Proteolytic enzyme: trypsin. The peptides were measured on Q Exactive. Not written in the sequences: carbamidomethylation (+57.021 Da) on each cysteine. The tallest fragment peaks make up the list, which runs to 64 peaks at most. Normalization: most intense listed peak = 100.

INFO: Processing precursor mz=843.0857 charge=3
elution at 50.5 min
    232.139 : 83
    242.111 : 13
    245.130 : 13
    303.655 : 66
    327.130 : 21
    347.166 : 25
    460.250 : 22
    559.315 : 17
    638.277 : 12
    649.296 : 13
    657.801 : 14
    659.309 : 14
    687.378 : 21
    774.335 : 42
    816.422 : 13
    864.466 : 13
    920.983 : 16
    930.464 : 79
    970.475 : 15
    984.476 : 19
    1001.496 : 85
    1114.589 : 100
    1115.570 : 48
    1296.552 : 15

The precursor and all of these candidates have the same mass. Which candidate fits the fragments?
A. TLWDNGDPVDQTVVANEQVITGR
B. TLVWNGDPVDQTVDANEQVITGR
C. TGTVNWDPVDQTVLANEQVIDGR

The answer is TGTVNWDPVDQTVLANEQVIDGR, option C. The matched b and y ions number 2 for A, 1 for B and 12 for C.

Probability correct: 99%
Fragment annotation: 232.139 y2+; 242.111 b3-H2O+; 347.166 y3+; 460.250 y4+; 559.315 y5+; 659.309 b6+; 687.378 y6+; 774.335 b7+; 816.422 y7+; 930.464 y8+; 970.475 b9+; 984.476 y9-NH3+; 1001.496 y9+; 1114.589 y10+